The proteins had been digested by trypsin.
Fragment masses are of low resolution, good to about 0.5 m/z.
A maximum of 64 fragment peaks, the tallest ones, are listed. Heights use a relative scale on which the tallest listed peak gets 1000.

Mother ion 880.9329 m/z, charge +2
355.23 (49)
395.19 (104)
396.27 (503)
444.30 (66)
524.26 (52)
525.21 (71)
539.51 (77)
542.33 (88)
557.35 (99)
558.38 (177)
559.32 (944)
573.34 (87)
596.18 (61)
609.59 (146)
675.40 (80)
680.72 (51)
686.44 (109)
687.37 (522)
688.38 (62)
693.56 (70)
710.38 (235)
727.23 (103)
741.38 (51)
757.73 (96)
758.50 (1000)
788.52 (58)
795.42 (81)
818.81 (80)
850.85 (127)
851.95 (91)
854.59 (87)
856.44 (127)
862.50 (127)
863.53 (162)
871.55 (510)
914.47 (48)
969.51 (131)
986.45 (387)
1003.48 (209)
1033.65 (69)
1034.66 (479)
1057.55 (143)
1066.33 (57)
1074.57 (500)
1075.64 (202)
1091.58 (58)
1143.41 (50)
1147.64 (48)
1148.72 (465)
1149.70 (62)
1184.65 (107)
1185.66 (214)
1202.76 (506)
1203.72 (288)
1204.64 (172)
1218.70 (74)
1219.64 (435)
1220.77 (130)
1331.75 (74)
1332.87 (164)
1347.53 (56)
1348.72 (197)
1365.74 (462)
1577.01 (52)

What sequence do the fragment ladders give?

The 2+ precursor at m/z 880.9329 corresponds to a neutral mass of 1759.851 Da.

In the y series, reading runs from the C-terminus and begins at water plus a proton (19.018):
y(n) 396.27: +377.25 = a gap that this step does not resolve
y(n) 559.32: +163.05 = Y
y(n) 687.37: +128.05 = K/Q
y(n) 758.50: +71.13 = A
y(n) 871.55: +113.05 = L/I
y(n) 1034.66: +163.11 = Y
y(n) 1148.72: +114.06 = N
y(n) 1219.64: +70.92 = A
y(n) 1332.87: +113.23 = L/I
Subtract the last y ion from the whole peptide (MH+): 427.99 = a gap that this step does not resolve

b series from the N-terminal end, starting value H+ (1.007):
b(n) 542.33: +541.32 = a gap that this step does not resolve
b(n) 1003.48: +461.15 = a gap that this step does not resolve
b(n) 1074.57: +71.09 = A
b(n) 1202.76: +128.19 = K/Q
b(n) 1365.74: +162.98 = Y
b(n) 1577.01: +211.27 = a gap that fits N + P (order open)
From: last b ion; to: whole peptide (MH+ - H2O); difference: 165.84 = a gap that this step does not resolve

The steps fix <427.99>LANYLA(K/Q)Y<211.27><165.84>, where a mass stands for residues that they leave open. Leu and Ile weigh the same, so both are written L.

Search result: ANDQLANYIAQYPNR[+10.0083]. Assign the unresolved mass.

ANDQ accounts for the 427.99 gap (calc. 428.166).
PN accounts for the 211.27 gap (calc. 211.096).
R[+10.0083] accounts for the 165.84 gap (calc. 166.109).
The whole peptide comes to 1759.852 Da, against 1759.851 measured.

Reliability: 0.99
Interpreted peaks: y3 at 396.27 | b5-18 at 524.26 | b5-17 at 525.21 | b5 at 542.33 | y4 at 559.32 | y5 at 687.37 | y5 M+1 at 688.38 | b7-17 at 710.38 | y6-17 at 741.38 | y6 at 758.50 | y13^2+ at 788.52 | y7-17 at 854.59 | a8 at 862.50 | y7 at 871.55 | b9 at 1003.48 | y8 at 1034.66 | b10-17 at 1057.55 | b10 at 1074.57 | b10 M+1 at 1075.64 | y9 at 1148.72 | y9 M+1 at 1149.70 | b11-18 at 1184.65 | b11-17 at 1185.66 | b11 at 1202.76 | b11 M+1 at 1203.72 | y10 at 1219.64 | y10 M+1 at 1220.77 | y11 at 1332.87 | b12-17 at 1348.72 | b12 at 1365.74 | b14 at 1577.01